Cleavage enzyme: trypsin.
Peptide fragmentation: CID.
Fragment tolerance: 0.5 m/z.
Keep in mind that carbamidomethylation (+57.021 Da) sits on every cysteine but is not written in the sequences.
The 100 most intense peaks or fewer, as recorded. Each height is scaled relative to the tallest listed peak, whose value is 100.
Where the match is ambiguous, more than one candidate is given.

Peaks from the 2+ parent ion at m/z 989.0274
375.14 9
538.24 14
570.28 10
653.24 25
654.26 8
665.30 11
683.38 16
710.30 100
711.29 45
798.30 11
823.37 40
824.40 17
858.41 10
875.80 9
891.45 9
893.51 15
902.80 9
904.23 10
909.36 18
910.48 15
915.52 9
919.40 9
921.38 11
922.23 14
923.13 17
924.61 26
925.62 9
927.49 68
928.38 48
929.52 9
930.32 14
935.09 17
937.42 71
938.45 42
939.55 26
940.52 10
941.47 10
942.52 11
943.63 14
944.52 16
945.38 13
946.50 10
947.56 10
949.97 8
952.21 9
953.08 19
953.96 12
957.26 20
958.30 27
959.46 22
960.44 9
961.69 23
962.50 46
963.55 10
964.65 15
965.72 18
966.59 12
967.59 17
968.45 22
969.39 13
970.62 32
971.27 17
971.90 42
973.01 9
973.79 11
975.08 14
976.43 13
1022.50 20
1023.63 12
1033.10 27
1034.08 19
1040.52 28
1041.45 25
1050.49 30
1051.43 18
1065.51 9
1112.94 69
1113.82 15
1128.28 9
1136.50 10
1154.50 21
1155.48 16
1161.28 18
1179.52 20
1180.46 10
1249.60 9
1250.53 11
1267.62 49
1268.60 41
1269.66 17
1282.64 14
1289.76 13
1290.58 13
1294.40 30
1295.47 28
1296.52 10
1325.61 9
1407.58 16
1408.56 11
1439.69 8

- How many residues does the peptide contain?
  A total of 17 residues.

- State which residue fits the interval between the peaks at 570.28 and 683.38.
  The two peaks differ by 113.10; this matches leucine or isoleucine (L/I), residue mass 113.08.

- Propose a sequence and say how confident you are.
  ILTELLDELNIGDYEVK
Posterior probability: 99%

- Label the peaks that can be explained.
  y6	710.30
y8	937.42
b8	927.49
b11	1267.62
b8 M+1	928.38
y6 M+1	711.29
y8 M+1	938.45
b11 M+1	1268.60
y7	823.37
y11	1294.40
y9	1050.49
b9	1040.52
y11 M+1	1295.47
y5	653.24
b10	1154.50
b9-H2O	1022.50
y10	1179.52
y9 M+1	1051.43
y7 M+1	824.40
b10 M+1	1155.48
b6	683.38
y12	1407.58
y4	538.24
b9-H2O M+1	1023.63
b6-H2O	665.30
y12 M+1	1408.56
b7	798.30
b5	570.28
y10 M+1	1180.46
y3	375.14
y8-H2O	919.40
b13	1439.69
y5 M+1	654.26

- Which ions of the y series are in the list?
  y3, y4, y5, y6, y7, y8, y9, y10, y11 and y12.

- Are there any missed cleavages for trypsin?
  Missed sites: 0.

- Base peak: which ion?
  m/z 710.30 represents y6, namely the last 6 residues (GDYEVK), charge 1+.

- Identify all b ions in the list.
  b5, b6, b7, b8, b9, b10, b11 and b13.